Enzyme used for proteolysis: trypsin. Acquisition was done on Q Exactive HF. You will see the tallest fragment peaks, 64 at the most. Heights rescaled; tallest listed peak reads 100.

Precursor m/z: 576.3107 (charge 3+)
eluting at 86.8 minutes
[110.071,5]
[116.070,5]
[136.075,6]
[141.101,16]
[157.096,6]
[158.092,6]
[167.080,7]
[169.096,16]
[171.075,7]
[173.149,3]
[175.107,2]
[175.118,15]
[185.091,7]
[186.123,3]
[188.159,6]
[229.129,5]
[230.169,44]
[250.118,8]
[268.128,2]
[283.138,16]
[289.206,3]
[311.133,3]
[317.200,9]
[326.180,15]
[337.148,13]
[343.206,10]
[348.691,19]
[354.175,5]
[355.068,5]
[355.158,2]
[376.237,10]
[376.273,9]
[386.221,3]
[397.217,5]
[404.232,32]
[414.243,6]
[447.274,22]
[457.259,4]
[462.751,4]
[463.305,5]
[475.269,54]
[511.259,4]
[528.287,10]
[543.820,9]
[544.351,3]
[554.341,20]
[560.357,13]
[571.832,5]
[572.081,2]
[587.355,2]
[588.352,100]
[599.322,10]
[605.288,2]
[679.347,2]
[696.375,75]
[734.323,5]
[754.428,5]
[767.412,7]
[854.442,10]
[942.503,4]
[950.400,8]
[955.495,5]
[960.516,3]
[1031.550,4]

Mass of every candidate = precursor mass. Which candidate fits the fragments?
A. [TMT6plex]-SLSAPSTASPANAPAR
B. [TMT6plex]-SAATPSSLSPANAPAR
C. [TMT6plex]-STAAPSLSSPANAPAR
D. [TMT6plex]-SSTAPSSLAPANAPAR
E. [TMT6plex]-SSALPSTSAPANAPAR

Selected: E, [TMT6plex]-SSALPSTSAPANAPAR. Matching the b and y ions to the spectrum gives 12 for A, 9 for B, 9 for C, 12 for D and 16 for E.

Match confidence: almost certain
Assignments: AP-CO internal 141.101, PS-CO internal 157.096, y1-NH3 158.092, PS-H2O internal 167.080, AP internal 169.096, y1 175.118, PS internal 185.091, y2-NH3 229.129, whole tag 230.169, PAN internal 283.138, a1 289.206, b1 317.200, y3-NH3 326.180, y3 343.206, y7++ 348.691, APAN internal 354.175, a2 376.237, b2-H2O 386.221, y4-NH3 397.217, b2 404.232, y4 414.243, a3 447.274, b3-H2O 457.259, b3 475.269, y5-NH3 511.259, y5 528.287, a4 560.357, b4 588.352, y6 599.322, y7-NH3 679.347, y7 696.375, b6-H2O 754.428, y8 767.412, y9 854.442, b8-H2O 942.503, y10 955.495, b8 960.516, b9 1031.550